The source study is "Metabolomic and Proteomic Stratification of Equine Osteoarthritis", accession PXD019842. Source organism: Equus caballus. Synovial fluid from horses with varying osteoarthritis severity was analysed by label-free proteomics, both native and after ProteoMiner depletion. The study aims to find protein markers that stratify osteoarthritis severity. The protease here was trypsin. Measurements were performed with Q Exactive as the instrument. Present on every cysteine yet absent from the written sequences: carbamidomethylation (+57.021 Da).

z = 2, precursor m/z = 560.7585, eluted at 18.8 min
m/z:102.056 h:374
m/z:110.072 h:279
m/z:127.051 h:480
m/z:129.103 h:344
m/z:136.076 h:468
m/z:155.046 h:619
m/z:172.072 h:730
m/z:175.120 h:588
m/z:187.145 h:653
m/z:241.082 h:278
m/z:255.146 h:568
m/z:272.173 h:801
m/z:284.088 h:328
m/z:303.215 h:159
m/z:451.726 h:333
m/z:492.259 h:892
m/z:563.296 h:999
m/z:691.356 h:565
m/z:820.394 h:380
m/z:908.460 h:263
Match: GNEEQAGYPR (high, 99%)
Modified residues: none; Molecular formula: C46H69N15O18; Mass error: +7.1 ppm; Bonds covered: 7 of 9; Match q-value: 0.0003; Protein: Stromelysin-1 (MMP3, Q28397); Species: Equus caballus
Ions assigned: y1 at 175.120, y2 at 272.173, y4 at 492.259, y5 at 563.296, y6 at 691.356, y7 at 820.394, b2 at 172.072, y2-NH3 at 255.146, b2-NH3 at 155.046, b3-NH3 at 284.088, imm E at 102.056, imm Y at 136.076